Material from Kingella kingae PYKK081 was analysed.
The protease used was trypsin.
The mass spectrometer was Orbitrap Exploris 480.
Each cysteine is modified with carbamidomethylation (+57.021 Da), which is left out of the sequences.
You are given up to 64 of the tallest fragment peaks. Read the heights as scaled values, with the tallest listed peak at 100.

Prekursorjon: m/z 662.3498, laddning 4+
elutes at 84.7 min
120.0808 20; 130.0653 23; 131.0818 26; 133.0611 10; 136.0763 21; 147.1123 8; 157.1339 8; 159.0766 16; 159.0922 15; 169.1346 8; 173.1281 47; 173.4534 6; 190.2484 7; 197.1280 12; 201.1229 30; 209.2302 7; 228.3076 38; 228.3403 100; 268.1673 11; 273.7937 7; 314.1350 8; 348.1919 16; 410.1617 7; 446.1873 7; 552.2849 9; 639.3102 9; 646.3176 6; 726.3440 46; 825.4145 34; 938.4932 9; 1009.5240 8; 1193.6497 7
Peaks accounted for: 147.1123 [y1] | 552.2849 [y5] | 639.3102 [y6] | 726.3440 [y7] | 825.4145 [y8] | 938.4932 [y9] | 1009.5240 [y10] | 201.1229 [b2] | 348.1919 [b3] | 173.1281 [a2] | 131.0818 [internal TG-CO] | 159.0766 [internal TG] | 169.1346 [internal PV-CO] | 197.1280 [internal PV] | 268.1673 [internal PVA] | 120.0808 [imm(F)] | 136.0763 [imm(Y)]
Proposed sequence: SLFAPIITHDSTGTPVAIVSSGYNAK - highly likely
Calculated mass: 2645.3701 Da
Precursor mass error: +0.0 ppm
Matched intensity: 56%
Bonds covered: 9 of 25
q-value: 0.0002
Species: Kingella kingae